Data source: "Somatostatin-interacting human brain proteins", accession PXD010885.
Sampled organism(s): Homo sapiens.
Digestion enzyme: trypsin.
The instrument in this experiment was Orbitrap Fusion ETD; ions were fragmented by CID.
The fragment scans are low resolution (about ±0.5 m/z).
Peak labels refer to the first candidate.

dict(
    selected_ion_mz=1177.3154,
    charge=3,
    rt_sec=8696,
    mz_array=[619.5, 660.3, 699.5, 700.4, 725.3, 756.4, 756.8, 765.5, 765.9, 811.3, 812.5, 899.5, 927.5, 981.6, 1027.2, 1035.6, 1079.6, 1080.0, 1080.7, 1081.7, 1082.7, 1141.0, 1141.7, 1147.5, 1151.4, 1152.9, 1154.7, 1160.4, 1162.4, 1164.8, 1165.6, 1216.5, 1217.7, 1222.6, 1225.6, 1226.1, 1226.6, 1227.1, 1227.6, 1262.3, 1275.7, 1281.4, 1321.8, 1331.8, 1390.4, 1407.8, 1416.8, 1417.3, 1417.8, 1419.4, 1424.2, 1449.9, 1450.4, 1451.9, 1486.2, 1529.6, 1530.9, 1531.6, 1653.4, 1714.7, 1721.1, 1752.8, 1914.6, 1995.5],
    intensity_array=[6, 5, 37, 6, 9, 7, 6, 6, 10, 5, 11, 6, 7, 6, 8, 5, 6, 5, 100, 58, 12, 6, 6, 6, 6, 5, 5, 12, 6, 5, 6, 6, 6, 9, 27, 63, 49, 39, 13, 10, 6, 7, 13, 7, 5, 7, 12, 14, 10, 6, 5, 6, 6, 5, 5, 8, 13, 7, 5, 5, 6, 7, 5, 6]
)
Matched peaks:
* 699.5 = y6
* 700.4 = y6 isotope
* 812.5 = y7
* 927.5 = y8
* 981.6 = b8
* 1080.7 = b9
* 1081.7 = b9 isotope
* 1226.1 = y24^2+
* 1331.8 = y12
Leading candidate: [iTRAQ8plex]-VAPAPAAVVPPTGPGM[Oxidation]APVPTGVFTDIPISNIR - highly likely, 85%; alternatively something unlisted - less likely, 15%
Modifications: an iTRAQ 8-plex tag on the N-terminus and oxidation on M16
Chemical formula: C154[13C]7H261N40[15N]O45S
Precursor mass error: -2.2 ppm
Organism: Homo sapiens
Measured neutral mass: 3528.924 Da
Stretches of unproven order: V1-V8, P10-T21, G22-T25, P28-R33